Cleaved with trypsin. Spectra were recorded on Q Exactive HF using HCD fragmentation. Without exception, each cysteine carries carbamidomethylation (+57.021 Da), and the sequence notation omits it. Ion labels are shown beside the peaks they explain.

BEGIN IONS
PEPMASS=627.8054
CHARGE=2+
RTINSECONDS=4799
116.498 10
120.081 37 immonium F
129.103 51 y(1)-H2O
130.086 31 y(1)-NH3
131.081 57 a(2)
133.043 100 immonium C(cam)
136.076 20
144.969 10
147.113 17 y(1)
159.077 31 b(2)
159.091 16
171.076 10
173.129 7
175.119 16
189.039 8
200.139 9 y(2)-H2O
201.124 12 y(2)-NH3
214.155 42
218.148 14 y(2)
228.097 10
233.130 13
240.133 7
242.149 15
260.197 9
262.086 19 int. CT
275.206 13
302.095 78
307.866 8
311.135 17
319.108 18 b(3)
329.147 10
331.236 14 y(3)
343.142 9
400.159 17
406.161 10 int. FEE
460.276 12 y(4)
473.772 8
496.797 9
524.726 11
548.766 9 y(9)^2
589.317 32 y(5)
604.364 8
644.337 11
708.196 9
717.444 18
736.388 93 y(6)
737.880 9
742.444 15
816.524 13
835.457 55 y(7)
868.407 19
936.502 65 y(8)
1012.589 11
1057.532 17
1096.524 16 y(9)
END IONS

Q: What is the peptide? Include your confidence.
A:
1. SACTVFEEIAK (confidence 99%)

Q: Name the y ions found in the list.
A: y1, y2, y3, y4, y5, y6, y7, y8 and y9.